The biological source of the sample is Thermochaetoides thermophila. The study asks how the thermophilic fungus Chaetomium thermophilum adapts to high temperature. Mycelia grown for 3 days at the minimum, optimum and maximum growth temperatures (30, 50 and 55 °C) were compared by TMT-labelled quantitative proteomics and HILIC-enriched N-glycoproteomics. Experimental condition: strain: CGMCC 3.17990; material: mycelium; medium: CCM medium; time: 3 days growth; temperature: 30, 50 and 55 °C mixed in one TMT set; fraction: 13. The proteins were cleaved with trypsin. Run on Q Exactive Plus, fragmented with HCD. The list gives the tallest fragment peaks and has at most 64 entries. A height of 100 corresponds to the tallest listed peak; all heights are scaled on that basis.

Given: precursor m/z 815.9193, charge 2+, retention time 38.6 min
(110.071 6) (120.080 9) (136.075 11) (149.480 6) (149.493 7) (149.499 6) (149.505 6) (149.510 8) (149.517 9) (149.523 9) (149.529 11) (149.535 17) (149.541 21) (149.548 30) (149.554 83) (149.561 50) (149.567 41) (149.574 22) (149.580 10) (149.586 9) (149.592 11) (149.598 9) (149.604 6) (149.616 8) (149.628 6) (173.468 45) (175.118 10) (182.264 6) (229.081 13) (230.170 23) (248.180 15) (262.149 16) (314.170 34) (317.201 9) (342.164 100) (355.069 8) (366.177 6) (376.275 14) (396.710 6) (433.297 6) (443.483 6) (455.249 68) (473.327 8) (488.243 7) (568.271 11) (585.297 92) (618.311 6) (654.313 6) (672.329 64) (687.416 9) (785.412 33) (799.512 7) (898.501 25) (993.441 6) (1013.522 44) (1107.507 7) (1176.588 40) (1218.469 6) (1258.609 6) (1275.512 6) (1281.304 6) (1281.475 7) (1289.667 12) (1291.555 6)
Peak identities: 136.075 is Imm-Y | 175.118 is y1 | 229.081 is b2 | 262.149 is y2 | 314.170 is a3 | 342.164 is b3 | 455.249 is b4 | 488.243 is y4 | 568.271 is y5-NH3 | 585.297 is y5 | 618.311 is b5 | 654.313 is y6-H2O | 672.329 is y6 | 785.412 is y7 | 898.501 is y8 | 1013.522 is y9 | 1176.588 is y10 | 1289.667 is y11
First choice: (ac)-ADLLYDLLSPPESR [99%]
Modifications: acetylation on the N-terminus
Molecular formula: C73H115N17O25
Cleavages seen: 11 of 13
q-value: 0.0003
From protein: Conserved oligomeric Golgi complex subunit 8 (CTHT_0003010, G0RZH8)
Position in protein: 2-15
Organism: Chaetomium thermophilum
Measured neutral mass: 1629.824 Da
Residues the ladder does not order: A1-D2, P11-E12